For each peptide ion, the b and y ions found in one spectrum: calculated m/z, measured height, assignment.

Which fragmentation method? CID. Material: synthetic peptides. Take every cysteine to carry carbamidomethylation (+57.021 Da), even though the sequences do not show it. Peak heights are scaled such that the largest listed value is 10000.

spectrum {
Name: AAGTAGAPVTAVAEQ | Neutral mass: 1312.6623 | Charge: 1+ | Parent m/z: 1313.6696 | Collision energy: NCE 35
# m/e;RA;annotation
814.430;10000;y8
1167.600;5161;b14
967.521;3606;b12
1171.595;3284;y13
1038.558;1759;b13
942.489;1495;y10
868.452;1338;b11
696.367;1279;b9
797.415;1061;b10
1013.526;912;y11
885.468;745;y9
618.309;533;y6
1114.574;409;y12
500.246;321;b7
1242.632;176;y14
597.299;169;b8
517.262;152;y5
446.225;73;y4
429.209;65;b6
717.378;52;y7
}

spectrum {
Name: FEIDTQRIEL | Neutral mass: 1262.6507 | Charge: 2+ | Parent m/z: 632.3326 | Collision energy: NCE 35
# m/e;RA;annotation
566.785;10000;b9++
1003.521;4548;b8
277.118;3665;b2
987.547;3542;y8
874.463;2827;y7
759.436;1250;y6
890.437;1152;b7
502.264;1146;b8++
530.330;988;y4
494.277;943;y8++
658.388;907;y5
390.202;860;b3
505.229;809;b4
261.145;682;y2
606.277;592;b5
1132.563;583;b9
445.722;509;b7++
734.336;454;b6
374.229;309;y3
558.798;273;y9++
1116.589;59;y9
437.735;40;y7++
}

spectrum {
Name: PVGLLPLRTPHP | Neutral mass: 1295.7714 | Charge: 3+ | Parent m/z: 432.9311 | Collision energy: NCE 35
# m/e;RA;annotation
550.832;10000;y10++
591.361;6206;b11++
600.367;4241;y11++
409.238;1475;y7++
423.782;1427;b8++
197.128;1321;b2
577.371;1130;b6
367.234;831;b4
480.318;718;b5
817.468;560;y7
465.780;552;y8++
522.322;497;y9++
522.832;497;b10++
127.068;302;y2++
254.150;213;b3
474.305;197;b9++
350.182;170;y3
720.415;157;y6
360.711;130;y6++
304.169;127;y5++
451.230;94;y4
607.331;65;y5
253.130;58;y2
947.604;47;b9
226.119;44;y4++
930.552;34;y8
846.556;14;b8
690.455;7;b7
}

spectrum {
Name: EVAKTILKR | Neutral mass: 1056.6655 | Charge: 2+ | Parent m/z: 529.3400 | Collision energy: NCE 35
# m/e;RA;annotation
630.430;10000;y5
415.285;8862;y7++
175.119;6104;y1
464.819;3655;y8++
416.298;2988;y3
829.562;2708;y7
883.561;2272;b8
379.766;2054;y6++
303.214;2003;y2
758.525;1770;y6
428.250;1460;b4
642.382;815;b6
755.466;767;b7
229.118;619;b2
442.284;522;b8++
300.155;494;b3
928.630;340;y8
321.695;250;b6++
378.237;158;b7++
265.153;125;b5++
265.195;125;y4++
529.298;76;b5
529.382;76;y4
}

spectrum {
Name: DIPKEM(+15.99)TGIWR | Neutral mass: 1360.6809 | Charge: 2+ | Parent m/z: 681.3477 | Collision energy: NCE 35
# m/e;RA;annotation
567.292;10000;y9++
623.834;1558;y10++
908.429;582;y7
1133.577;348;y9
518.766;281;y8++
779.387;199;y6
632.352;136;y5
361.198;119;y2
1036.524;118;y8
531.304;109;y4
583.309;73;b5
474.282;40;y3
501.252;32;b9++
229.118;27;b2
1187.577;27;b10
730.344;18;b6
1001.497;18;b9
831.392;16;b7
326.171;12;b3
888.413;9;b8
454.266;9;b4
594.292;8;b10++
416.199;3;b7++
444.710;3;b8++
365.676;3;b6++
390.197;2;y6++
316.679;1;y5++
292.158;1;b5++
1246.661;1;y10
}